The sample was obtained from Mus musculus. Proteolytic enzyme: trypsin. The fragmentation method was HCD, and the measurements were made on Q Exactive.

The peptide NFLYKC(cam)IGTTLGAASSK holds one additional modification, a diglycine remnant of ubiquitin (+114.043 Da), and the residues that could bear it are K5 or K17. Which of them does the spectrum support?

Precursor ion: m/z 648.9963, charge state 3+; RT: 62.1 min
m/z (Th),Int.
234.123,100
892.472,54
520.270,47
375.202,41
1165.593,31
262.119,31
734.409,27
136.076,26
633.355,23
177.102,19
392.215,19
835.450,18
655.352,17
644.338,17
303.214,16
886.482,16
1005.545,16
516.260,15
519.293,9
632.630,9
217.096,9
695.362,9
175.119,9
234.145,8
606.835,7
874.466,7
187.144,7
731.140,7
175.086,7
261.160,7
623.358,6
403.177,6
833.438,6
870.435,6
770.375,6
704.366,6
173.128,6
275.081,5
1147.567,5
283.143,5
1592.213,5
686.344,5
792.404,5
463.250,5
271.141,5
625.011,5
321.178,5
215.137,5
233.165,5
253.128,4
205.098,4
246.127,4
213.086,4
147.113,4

Modification at K5 explains y6 at 520.270, y10 at 892.472 and y12 at 1165.593; modification at K17 does not. The modification sits at K5, so the peptide is NFLYK(gg)C(cam)IGTTLGAASSK.

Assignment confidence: fairly confident
Peak assignments:
| m/z | ion |
|---|---|
| 234.123 | a2 |
| 892.472 | y10 |
| 520.270 | y6 |
| 375.202 | b3 |
| 1165.593 | y12 |
| 262.119 | b2 |
| 734.409 | y8 |
| 136.076 | imm(Y) |
| 633.355 | y7 |
| 392.215 | y4 |
| 835.450 | y9 |
| 1005.545 | y11 |
| 516.260 | internal K(gg)C(cam)I |
| 519.293 | internal LYK(gg) |
| 695.362 | y13-H2O^2 |
| 234.145 | y2 |
| 874.466 | y10-H2O |
| 187.144 | internal TL-CO |
| 261.160 | internal FL |
| 403.177 | internal K(gg)C(cam) |
| 833.438 | y15-H2O^2 |
| 704.366 | y13^2 |
| 1147.567 | y12-H2O |
| 463.250 | y5 |
| 321.178 | y3 |
| 215.137 | internal TL |
| 233.165 | internal FL-CO |
| 147.113 | y1 |